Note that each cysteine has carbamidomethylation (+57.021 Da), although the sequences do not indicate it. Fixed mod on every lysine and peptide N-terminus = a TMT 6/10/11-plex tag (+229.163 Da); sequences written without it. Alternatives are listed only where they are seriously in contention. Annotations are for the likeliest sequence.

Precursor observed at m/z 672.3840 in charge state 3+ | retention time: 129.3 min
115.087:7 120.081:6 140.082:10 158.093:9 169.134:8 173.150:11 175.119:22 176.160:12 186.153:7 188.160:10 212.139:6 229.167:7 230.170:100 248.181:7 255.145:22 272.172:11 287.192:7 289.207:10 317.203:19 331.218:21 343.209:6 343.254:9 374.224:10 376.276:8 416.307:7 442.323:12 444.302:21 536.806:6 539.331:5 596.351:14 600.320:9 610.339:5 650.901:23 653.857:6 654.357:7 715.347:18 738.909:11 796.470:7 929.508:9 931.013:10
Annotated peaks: 175.119 (y1), 272.172 (y2), 343.209 (y3), 539.331 (y5), 596.351 (y6), 796.470 (y8), 650.901 (y10^2), 317.203 (b1), 374.224 (b2), 600.320 (b4), 715.347 (b5), 536.806 (b6^2), 610.339 (b7^2), 653.857 (b8^2), 738.909 (b10^2), 158.093 (y1-NH3), 255.145 (y2-NH3), 289.207 (a1), 120.081 (immonium F), 230.170 (whole tag), 654.357 (b8^2 M+1)
ID: SGPEDKFSLGPVAPR
Confidence: very strong, 99%
Competing matches: none in contention
Modified residues: only the fixed ones
Molecular formula: C85[13C]8H149N21[15N]2O26
Theoretical neutral mass: 2014.1253 Da
Matched intensity: 64%
Backbone bonds with an ion: 12 of 14
Neutral mass: 2014.130 Da
Order taken from the database: P3-E4, P11-V12

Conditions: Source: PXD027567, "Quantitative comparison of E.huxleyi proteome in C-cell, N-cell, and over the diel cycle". The analysed material came from Emiliania huxleyi. Cells sonicated in SDS buffer, FASP/on-filter tryptic digest, TMT labelling, C18 desalting; nanoLC (EASY-nLC 1000, C18, 4 h gradient) on Q Exactive HF. The digestion used trypsin. Measured on Q Exactive HF (HCD).